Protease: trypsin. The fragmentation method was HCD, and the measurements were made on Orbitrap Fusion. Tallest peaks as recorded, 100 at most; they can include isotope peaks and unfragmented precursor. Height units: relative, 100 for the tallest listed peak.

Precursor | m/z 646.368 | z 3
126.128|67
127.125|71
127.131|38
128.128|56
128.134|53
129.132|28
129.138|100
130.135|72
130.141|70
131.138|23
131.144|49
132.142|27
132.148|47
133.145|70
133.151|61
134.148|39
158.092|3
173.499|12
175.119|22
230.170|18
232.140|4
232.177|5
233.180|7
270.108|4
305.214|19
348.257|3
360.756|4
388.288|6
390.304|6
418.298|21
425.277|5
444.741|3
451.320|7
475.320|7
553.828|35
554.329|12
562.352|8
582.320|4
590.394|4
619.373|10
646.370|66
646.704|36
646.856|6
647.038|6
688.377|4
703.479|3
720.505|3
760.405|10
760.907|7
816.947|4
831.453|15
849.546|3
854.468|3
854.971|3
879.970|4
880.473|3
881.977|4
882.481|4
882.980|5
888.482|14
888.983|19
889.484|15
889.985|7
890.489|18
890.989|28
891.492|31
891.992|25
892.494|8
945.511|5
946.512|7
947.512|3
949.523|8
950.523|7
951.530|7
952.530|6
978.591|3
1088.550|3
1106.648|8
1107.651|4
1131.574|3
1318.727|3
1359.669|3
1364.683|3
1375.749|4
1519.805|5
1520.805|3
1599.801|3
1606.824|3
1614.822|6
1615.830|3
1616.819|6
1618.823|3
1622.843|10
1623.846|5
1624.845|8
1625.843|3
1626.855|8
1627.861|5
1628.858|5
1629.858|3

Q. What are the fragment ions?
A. tag reporter 129.138 | tag reporter 130.135 | tag reporter 127.125 | tag reporter 133.145 | tag reporter 130.141 | tag reporter 126.128 | precursor+++ 646.370 | tag reporter 133.151 | tag reporter 128.128 | tag reporter 128.134 | tag reporter 131.144 | tag reporter 132.148 | tag reporter 134.148 | tag reporter 127.131 | precursor+++ M+1 646.704 | y7++ 553.828 | tag reporter 129.132 | tag reporter 132.142 | tag reporter 131.138 | y1+ 175.119 | b1+ 418.298 | whole tag 305.214 | b6+ 831.453 | b7+ M+1 889.484 | b7+ 888.482 | y7++ M+1 554.329 | y12++ 760.405 | b4+ 619.373 | y7+ 1106.648 | b3+ 562.352 | b2+ 475.320 | y12++ M+1 760.907 | precursor+++ M+2 647.038 | a1+ 390.304 | y12+ 1519.805 | y4++ 425.277 | y2-NH3+ 590.394 | internal GPD 270.108 | y3++ 360.756 | y7+ M+1 1107.651 | y10++ 688.377 | y10+ 1375.749 | y9+ 1318.727 | b9+ 1088.550 | y12+ M+1 1520.805 | y5+ 978.591 | y4+ 849.546 | y1-NH3+ 158.092 | y3-NH3+ 703.479 | y3+ 720.505

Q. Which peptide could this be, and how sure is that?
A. (+304.21)-LGSGPDGAEEIK(+304.21)R
Estimated confidence: 99%

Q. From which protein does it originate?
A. Ribosomal protein S6 kinase alpha-1 (Rps6ka1, Q63531), residues 305 to 317.

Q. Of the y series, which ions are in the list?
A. y1, y3, y4, y5, y7, y9, y10 and y12.

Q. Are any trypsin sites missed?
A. 1 found, after K12.